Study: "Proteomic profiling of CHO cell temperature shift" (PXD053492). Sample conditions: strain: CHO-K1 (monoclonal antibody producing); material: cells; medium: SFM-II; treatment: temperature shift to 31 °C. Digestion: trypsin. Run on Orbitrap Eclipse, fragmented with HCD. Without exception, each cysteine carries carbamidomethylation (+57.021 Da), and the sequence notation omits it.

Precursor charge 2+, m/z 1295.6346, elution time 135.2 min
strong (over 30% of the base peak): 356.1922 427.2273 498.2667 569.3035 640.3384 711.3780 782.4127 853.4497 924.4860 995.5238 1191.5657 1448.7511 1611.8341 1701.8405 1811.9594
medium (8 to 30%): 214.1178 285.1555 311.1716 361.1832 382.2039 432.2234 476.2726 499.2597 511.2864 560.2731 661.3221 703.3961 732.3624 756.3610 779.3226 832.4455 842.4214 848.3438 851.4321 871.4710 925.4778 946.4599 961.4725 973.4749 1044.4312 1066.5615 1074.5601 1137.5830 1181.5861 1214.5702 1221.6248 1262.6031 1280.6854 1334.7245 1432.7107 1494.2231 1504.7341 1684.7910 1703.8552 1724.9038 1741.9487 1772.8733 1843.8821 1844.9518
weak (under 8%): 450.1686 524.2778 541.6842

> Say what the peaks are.
476.2726 = y4 | 703.3961 = y6 | 832.4455 = y7 | 961.4725 = y8 | 1074.5601 = y9 | 1221.6248 = y10 | 1334.7245 = y11 | 1448.7511 = y12 | 1611.8341 = y13 | 1724.9038 = y14 | 1811.9594 = y15 | 779.3226 = b7 | 848.3438 = b8-H2O

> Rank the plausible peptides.
SEGYNDLSLYNLFLEENISELK
ID confidence: good

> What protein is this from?
Pannexin (Panx1, G3HSP2), residues 321 to 342; it is shared, with other genes numbering 1.

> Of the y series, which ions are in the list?
y4, y6, y7, y8, y9, y10, y11, y12, y13, y14 and y15.

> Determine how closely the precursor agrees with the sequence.
Against the calculated m/z of 1295.6316, the error is +2.3 ppm.

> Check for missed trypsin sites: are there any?
None.